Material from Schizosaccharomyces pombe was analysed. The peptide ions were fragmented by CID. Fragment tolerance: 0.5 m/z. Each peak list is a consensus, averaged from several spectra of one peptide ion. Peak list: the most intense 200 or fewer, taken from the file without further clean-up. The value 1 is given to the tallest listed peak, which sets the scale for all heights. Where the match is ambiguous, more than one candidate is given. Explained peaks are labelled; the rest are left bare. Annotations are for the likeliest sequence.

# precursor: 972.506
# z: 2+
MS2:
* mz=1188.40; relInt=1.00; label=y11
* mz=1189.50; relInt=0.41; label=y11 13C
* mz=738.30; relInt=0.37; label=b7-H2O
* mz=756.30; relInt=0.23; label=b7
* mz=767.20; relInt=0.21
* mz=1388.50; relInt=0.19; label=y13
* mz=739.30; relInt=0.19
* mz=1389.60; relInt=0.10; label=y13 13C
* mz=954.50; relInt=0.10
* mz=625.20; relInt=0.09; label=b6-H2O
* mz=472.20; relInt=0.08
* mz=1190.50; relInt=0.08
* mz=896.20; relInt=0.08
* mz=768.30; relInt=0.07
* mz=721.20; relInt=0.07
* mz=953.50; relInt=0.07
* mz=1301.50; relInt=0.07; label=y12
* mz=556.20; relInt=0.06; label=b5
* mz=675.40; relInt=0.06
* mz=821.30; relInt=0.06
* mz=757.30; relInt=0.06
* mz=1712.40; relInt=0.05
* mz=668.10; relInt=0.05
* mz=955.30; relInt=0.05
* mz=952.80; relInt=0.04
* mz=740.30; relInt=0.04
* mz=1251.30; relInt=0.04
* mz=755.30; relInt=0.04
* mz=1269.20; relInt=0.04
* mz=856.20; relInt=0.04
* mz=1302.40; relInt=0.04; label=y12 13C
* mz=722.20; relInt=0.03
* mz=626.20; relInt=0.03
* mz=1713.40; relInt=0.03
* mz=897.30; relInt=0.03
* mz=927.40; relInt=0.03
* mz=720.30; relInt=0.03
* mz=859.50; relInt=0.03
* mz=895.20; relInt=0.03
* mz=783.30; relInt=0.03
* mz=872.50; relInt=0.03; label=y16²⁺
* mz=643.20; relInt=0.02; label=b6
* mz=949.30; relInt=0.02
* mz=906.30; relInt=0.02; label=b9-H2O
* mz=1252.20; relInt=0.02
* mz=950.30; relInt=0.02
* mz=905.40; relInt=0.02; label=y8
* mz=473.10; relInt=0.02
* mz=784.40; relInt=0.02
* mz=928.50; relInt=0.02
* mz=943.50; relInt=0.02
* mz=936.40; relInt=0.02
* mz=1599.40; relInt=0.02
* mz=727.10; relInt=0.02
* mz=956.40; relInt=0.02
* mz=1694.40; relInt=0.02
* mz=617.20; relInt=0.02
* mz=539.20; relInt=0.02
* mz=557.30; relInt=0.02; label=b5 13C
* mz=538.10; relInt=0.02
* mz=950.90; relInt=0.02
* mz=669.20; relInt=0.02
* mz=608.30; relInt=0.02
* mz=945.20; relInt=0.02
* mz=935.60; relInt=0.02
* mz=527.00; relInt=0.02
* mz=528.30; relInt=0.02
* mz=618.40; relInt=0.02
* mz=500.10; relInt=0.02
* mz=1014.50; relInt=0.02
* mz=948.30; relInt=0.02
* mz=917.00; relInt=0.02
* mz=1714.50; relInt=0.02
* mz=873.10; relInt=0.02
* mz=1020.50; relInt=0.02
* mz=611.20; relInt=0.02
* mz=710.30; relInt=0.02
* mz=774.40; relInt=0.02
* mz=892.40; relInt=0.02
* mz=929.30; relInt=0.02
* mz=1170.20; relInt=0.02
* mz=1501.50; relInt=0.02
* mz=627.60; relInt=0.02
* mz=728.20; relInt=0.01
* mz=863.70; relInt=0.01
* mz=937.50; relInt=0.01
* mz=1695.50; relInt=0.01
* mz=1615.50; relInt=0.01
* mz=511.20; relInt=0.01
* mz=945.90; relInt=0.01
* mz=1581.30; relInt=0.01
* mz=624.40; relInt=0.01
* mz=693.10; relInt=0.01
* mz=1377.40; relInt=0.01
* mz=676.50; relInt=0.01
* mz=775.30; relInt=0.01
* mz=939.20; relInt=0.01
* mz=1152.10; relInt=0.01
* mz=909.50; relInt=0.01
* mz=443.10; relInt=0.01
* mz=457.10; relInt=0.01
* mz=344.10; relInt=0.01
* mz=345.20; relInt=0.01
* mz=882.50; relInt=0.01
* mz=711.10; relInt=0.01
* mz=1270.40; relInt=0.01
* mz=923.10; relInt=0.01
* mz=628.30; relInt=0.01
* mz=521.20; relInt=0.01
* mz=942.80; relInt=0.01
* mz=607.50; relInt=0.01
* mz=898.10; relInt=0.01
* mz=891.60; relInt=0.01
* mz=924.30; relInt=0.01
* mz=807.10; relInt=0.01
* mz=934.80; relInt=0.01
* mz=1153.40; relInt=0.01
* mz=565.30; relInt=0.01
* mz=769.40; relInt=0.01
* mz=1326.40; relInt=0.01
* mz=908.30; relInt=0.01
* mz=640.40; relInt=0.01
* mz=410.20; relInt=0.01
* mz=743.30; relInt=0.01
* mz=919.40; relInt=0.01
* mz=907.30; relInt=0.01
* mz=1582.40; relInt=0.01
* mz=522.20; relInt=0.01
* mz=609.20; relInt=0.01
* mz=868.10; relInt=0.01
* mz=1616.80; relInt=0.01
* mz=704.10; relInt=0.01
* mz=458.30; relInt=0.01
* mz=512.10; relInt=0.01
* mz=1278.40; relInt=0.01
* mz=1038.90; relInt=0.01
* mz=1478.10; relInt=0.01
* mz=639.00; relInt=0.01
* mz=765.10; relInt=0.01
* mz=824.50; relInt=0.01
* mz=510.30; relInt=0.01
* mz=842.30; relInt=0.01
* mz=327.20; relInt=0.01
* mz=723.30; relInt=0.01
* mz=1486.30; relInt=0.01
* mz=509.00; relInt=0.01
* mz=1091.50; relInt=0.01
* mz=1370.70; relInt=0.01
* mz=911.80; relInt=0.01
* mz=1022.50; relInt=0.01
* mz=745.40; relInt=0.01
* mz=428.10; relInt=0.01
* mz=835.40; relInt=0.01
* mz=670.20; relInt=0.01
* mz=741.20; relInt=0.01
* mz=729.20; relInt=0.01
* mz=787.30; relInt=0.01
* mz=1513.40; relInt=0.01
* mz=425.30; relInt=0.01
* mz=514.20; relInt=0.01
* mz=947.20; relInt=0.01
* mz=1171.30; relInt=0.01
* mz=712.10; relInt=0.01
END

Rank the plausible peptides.
VTQNISIPADMVGC(cam)IIGR
Confidence: very strong